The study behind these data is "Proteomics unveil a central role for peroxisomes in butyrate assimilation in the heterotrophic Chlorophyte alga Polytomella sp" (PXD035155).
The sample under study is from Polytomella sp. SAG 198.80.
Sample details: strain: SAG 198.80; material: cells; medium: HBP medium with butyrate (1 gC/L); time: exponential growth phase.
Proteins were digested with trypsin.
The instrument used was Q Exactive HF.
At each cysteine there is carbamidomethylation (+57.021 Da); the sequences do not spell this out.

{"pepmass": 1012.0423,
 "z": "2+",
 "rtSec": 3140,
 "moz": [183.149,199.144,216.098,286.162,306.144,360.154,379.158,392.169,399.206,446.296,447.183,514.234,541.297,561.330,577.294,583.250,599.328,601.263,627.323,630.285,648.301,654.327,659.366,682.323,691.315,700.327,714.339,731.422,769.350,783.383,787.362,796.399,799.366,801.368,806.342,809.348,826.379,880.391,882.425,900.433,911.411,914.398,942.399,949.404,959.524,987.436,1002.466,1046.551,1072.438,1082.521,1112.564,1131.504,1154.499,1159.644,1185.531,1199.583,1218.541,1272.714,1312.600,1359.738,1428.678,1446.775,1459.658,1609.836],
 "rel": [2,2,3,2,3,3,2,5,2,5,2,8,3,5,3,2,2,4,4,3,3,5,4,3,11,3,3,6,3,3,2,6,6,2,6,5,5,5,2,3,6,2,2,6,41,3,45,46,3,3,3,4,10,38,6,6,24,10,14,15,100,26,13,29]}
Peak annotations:
b2: 199.144
SQY internal: 379.158
PMAV internal: 399.206
y4: 446.296
PMAVD internal: 514.234
y5: 561.330
b5: 577.294
PMAVDS internal: 601.263
y7: 731.422
y9: 959.524
y10: 1046.551
y11: 1159.644
y12: 1272.714
y13: 1359.738
y14: 1446.775
y15: 1609.836
Match: VVSQYSSLLSPMAVDSVLK, very strong, 99%
Mods: none
Elemental formula: C90H151N21O29S
Theoretical neutral mass: 2022.0707 Da
Precursor error: -0.3 ppm
Intensity explained: 40%
Measured neutral mass: 2022.070 Da